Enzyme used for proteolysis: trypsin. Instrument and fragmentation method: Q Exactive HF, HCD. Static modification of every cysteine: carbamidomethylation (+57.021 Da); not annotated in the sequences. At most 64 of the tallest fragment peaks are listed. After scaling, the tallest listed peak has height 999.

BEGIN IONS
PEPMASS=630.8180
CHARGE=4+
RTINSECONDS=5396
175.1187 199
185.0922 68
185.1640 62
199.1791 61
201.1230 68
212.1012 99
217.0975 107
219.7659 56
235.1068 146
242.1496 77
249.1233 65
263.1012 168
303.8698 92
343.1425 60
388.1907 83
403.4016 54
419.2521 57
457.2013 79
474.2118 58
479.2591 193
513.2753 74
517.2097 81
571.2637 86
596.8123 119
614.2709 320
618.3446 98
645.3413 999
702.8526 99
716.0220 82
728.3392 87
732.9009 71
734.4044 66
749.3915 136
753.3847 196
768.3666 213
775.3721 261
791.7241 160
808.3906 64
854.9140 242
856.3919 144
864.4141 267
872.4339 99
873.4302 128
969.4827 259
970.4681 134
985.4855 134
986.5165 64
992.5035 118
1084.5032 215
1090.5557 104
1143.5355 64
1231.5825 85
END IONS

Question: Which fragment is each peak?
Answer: y(6) (618.34); y(7) +M (749.39); y(8) +D (864.41); y(9) +K (992.50); y(11)++ +SL (596.81); y(12)++ +P (645.34); y(13)++ +D (702.85); y(14)++ +M (768.37); y(16)++ +PL (873.43); y(20)+++ (753.38); y(21)+++ +D (791.72); b(2) +FD (263.10); b(6) (775.37); b(6)++ (388.19); b(7) +P (872.43); b(10) +LMD (1231.58); a(2) (235.11); int(PS) (185.09); int(SL) (201.12); int(IQ) (242.15); int(DIQR) (513.28)

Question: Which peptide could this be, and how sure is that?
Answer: FDIQRDPLMDPSLKDMTEAAVK
Est. probability: 0.99
Not ruled out: none in contention

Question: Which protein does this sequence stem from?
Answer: Alkaline phosphatase (Akp3, F8VQM0, Mus musculus), residues 295 to 316.